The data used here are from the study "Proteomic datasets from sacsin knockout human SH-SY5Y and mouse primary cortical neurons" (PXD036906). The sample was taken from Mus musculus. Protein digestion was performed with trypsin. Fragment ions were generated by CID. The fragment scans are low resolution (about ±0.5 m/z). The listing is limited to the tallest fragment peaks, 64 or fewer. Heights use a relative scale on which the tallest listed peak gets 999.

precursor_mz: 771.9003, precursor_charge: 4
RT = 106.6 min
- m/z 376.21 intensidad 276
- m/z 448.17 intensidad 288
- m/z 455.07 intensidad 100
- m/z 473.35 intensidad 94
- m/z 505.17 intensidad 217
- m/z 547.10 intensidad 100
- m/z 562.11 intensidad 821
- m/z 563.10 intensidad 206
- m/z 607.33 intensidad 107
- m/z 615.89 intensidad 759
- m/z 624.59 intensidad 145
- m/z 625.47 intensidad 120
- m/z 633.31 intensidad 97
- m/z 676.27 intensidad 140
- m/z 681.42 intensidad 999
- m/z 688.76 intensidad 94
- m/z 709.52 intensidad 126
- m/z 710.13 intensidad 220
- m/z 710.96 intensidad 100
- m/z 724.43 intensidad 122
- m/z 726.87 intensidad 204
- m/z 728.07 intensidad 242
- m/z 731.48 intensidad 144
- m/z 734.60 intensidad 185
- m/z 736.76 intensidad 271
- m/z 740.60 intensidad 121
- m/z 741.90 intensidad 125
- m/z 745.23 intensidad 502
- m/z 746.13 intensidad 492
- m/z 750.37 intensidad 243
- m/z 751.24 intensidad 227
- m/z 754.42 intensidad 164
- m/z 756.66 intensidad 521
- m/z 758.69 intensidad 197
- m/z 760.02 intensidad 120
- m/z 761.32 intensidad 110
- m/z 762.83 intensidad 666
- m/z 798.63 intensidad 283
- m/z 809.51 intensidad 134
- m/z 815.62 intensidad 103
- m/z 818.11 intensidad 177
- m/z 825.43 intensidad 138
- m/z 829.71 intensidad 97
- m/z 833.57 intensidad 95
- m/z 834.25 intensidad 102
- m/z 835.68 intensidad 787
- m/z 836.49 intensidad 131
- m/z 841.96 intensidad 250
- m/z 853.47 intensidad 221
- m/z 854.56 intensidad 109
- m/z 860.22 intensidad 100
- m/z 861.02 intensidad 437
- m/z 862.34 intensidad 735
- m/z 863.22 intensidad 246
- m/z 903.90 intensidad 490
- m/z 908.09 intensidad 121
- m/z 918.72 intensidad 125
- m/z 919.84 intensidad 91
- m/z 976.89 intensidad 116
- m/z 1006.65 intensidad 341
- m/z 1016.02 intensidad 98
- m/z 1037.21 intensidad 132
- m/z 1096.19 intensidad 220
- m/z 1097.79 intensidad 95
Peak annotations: 376.21: y1 | 505.17: y2 | 562.11: y3 | 633.31: y4 | 798.63: y13(2+) | 862.34: y15(2+) | 761.32: b5 | 745.23: b13(2+) | 809.51: b14(2+) | 1006.65: b18-H2O(2+) | 563.10: y3+i
First choice: (tmt)-AVYVVDDASVLGAQDPTVYGDSAGEK(tmt) (probable)
Formula: C130[13C]8H216N30[15N]2O47
Calculated mass: 3083.5705 Da
Intensity explained: 24%
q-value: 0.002
Species: Mus musculus
Neutral mass: 3083.572 Da